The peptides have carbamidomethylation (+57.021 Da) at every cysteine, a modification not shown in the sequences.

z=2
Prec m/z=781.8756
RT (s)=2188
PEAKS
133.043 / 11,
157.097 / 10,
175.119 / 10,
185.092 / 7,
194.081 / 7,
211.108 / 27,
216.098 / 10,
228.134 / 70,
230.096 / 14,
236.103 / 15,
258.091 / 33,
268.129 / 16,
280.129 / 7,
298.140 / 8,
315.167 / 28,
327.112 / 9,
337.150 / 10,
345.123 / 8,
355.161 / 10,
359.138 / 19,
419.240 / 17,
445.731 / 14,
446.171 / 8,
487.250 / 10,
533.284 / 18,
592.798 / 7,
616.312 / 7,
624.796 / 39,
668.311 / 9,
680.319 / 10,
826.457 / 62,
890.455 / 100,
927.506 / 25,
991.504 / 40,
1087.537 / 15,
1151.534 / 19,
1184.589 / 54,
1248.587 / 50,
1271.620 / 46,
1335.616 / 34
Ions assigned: y1 175.12, y3 419.24, y4 533.28, y5 680.32, y7 890.46, y7++ 445.73, y8 991.50, y9 1151.53, y10 1248.59, y10++ 624.80, y11 1335.62, y11++ 668.31, b2 228.13, b3 315.17, y7-CH4SO 826.46, y8-CH4SO 927.51, y8-H2O++ 487.25, y9-CH4SO 1087.54, y10-CH4SO 1184.59, y10-CH4SO++ 592.80, y11-CH4SO 1271.62, b2-NH3 211.11, b3-NH3 298.14, int. SP-CO 157.10, int. SP 185.09, int. QS 216.10, int. PC-CO 230.10, int. PC 258.09, int. SPC-H2O 327.11, int. SPC 345.12, int. PCT 359.14, int. SPCT 446.17, immonium C(cam) 133.04
Possible sequences:
- VQSPCTPLM(ox)NPFR (firm, 99%)
Theoretical neutral mass: 1561.7381 Da; Error: -0.9 ppm; Explained intensity: 92%; Taxon: Homo sapiens; Order taken from the database: V1-Q2, P7-L8, P11-F12

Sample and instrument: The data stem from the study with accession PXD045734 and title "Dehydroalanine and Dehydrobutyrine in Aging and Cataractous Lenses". Sample origin: Homo sapiens. Recorded for this sample: material: lens fiber cells; extract: urea-insoluble fraction. Digestion enzyme: trypsin. Data were collected with HCD fragmentation on Q Exactive.